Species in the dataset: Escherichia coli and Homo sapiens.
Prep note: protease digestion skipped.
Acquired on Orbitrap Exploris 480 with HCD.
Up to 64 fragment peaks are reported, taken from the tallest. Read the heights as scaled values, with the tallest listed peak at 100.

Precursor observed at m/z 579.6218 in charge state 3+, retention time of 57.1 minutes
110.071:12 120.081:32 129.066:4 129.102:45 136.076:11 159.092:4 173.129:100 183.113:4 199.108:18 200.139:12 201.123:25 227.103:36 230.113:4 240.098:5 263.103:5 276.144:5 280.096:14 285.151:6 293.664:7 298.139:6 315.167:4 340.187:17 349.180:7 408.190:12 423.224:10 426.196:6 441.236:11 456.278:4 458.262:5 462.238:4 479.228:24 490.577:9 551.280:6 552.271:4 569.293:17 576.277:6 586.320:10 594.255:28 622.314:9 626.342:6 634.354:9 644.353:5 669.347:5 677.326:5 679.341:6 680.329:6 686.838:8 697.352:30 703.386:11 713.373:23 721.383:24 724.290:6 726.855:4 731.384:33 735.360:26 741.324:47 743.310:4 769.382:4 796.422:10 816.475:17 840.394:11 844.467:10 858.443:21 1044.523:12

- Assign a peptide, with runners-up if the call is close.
  TVPELTQQVFDAKNM(ox)
Conf.: 0.99

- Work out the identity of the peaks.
  120.081: F immonium | 173.129: a2 | 183.113: b2-H2O | 201.123: b2 | 280.096: y2 | 315.167: int(DAK) | 340.187: int(PEL) | 408.190: y3 | 441.236: int(PELT) | 462.238: int(FDAK) | 479.228: y4 | 569.293: int(PELTQ) | 594.255: y5 | 677.326: y6-CH4SO | 697.352: int(PELTQQ) | 741.324: y6 | 840.394: y7
Looks chimeric with: RWLSTSIPEAQWHSSLARTS (4+), giving 634.354: y6 | 644.353: b5 | 721.383: y7 | 731.384: b6 | 844.467: b7 | 858.443: y8 | 1044.523: y9